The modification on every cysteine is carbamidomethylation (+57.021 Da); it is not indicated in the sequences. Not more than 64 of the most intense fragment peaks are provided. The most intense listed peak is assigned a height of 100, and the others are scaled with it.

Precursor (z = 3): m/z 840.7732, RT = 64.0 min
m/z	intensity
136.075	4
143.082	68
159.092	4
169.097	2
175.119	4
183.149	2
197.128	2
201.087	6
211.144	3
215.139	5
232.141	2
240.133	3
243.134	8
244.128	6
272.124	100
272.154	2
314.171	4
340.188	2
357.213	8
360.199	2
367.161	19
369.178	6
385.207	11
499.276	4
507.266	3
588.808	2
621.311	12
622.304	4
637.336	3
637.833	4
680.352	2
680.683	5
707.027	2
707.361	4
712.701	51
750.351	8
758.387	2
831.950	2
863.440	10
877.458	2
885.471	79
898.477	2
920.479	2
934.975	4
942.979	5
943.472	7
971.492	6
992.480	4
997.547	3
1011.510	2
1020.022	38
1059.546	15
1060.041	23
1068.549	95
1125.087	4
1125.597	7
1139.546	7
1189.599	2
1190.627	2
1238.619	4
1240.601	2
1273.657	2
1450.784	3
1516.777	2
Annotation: {"175.12": "y1+ +R", "232.14": "y2+ +G", "360.20": "y3+ +Q", "507.27": "y4+ +F", "621.31": "y5+ +N", "750.35": "y6+ +E", "863.44": "y7+ +L", "992.48": "y8+ +E", "1139.55": "y9+ +F", "1238.62": "y10+ +V", "1450.78": "y12+ +LV", "885.47": "y14++ +YR", "942.98": "y15++ +N(deam)", "971.49": "y16++ +G", "1020.02": "y17++ +P", "1068.55": "y18++ +P", "1125.09": "y19++ +L", "1189.60": "y20++ +E", "143.08": "b2+ +AA", "272.12": "b3+ +E", "385.21": "b4+ +L", "1011.51": "y17-NH3++", "1059.55": "y18-H2O++", "1060.04": "y18-NH3++", "877.46": "b16-NH3++", "244.13": "a3+", "357.21": "a4+", "183.15": "internal LP-CO", "201.09": "internal AE", "211.14": "internal LP", "215.14": "internal EL-CO", "243.13": "internal EL", "314.17": "internal AEL", "340.19": "internal ELP", "367.16": "internal PPGN(deam)", "136.08": "imm Y", "943.47": "y15++ 13C", "1125.60": "y19++ 13C"}
Sequences that fit:
  AAELPPGN(deam)YRLVVFELENFQGR | confident, 99%
Formula: C115H174N30O34
Calculated monoisotopic mass: 2519.2809 Da
Error: +6.7 ppm
Intensity explained: 83%
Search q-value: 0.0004
Protein: Beta-crystallin B1 (CRYBB1, P53674)
Position in protein: 51-72
Protein's organism: Homo sapiens
Measured neutral mass: 2519.298 Da

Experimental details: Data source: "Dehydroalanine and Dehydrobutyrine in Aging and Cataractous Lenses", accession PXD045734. The sample material stems from Homo sapiens. Recorded for this sample: material: lens fiber cells; extract: urea-insoluble fraction; lens region: outer nucleus. Digested with trypsin. Data were collected with HCD fragmentation on Q Exactive.